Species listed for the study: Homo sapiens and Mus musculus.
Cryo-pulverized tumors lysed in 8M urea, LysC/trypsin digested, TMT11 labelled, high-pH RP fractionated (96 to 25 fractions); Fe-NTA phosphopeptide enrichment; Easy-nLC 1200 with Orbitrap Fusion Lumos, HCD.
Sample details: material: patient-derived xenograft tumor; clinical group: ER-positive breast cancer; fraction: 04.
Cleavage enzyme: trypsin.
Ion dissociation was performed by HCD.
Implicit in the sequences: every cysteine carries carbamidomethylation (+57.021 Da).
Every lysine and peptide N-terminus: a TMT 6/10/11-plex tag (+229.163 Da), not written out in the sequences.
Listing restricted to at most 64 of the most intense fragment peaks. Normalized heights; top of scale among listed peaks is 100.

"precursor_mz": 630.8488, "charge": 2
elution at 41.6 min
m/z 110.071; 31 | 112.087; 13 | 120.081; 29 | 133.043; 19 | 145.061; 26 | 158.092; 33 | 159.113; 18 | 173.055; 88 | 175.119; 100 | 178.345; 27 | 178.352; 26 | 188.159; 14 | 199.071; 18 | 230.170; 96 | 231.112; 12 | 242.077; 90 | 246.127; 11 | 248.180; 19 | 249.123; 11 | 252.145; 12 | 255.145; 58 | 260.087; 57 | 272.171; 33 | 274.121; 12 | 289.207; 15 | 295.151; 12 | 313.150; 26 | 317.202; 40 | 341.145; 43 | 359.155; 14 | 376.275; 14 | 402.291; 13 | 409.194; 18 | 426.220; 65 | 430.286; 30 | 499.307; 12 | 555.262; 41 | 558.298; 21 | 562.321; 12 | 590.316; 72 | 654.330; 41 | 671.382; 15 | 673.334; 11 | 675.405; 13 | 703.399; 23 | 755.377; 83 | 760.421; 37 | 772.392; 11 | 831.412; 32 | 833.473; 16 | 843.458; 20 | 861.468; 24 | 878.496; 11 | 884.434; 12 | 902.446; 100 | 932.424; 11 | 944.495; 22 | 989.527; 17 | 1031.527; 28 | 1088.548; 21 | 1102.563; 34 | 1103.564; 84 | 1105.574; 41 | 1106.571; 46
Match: SICIGTQPR
How sure: weak, 50%
Alternatives: SICLGTQPR [weak, 50%]
Mass alone cannot separate the I and L versions.
Neutral mass: 1259.683 Da
Fragment assignments, taking the likeliest candidate:
112.087,R-NH3 immonium
133.043,C(cam) immonium
158.092,y1-NH3
175.119,y1
230.170,tag ion
255.145,y2-NH3
272.171,y2
289.207,a1
317.202,b1
402.291,a2
430.286,b2
558.298,y5
562.321,a3
590.316,b3
671.382,y6
675.405,a4
703.399,b4
760.421,b5
831.412,y7
833.473,a6
843.458,b6-H2O
861.468,b6
944.495,y8
989.527,b7